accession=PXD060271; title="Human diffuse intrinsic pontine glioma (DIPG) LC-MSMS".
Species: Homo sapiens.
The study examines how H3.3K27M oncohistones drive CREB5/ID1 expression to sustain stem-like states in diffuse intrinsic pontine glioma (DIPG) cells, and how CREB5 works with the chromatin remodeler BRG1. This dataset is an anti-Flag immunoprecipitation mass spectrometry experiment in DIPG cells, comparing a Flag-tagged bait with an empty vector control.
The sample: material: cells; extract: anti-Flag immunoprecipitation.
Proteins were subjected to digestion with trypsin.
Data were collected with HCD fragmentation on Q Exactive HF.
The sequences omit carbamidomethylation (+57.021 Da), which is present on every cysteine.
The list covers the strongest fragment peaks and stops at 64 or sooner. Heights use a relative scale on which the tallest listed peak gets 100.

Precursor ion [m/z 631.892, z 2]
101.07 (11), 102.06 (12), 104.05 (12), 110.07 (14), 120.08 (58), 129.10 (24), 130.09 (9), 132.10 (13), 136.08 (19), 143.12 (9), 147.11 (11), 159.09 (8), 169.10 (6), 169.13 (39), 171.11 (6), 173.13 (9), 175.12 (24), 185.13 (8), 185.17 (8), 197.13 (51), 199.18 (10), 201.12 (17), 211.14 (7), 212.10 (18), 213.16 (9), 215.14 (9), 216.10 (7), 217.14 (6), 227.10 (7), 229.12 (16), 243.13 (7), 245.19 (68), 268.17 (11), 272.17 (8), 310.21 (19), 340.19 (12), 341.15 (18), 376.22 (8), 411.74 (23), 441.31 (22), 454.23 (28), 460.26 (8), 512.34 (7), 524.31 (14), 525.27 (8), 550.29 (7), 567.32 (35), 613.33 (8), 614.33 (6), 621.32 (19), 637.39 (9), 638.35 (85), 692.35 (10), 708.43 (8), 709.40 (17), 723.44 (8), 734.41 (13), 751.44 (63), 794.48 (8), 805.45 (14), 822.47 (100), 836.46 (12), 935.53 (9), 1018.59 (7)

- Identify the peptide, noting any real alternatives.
  * NPEILAIAPVLL, 99%

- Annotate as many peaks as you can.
  - b8, 822.47
- b6, 638.35
- y2, 245.19
- b7, 751.44
- PV internal, 197.13
- PV-CO internal, 169.13
- b5, 567.32
- b4, 454.23
- y4, 441.31
- PVL internal, 310.21
- b6-NH3, 621.32
- b3, 341.15
- b2, 212.10
- b8-NH3, 805.45
- b7-NH3, 734.41
- y1, 132.10
- Imm-E, 102.06
- PEI internal, 340.19
- APV internal, 268.17
- VL internal, 213.16
- PEILAI internal, 637.39
- EI-CO internal, 215.14
- a8, 794.48
- LA internal, 185.13
- VL-CO internal, 185.17
- a7, 723.44
- b5-NH3, 550.29
- y5, 512.34
- EI internal, 243.13
- PE internal, 227.10
- b10, 1018.59
- AP internal, 169.10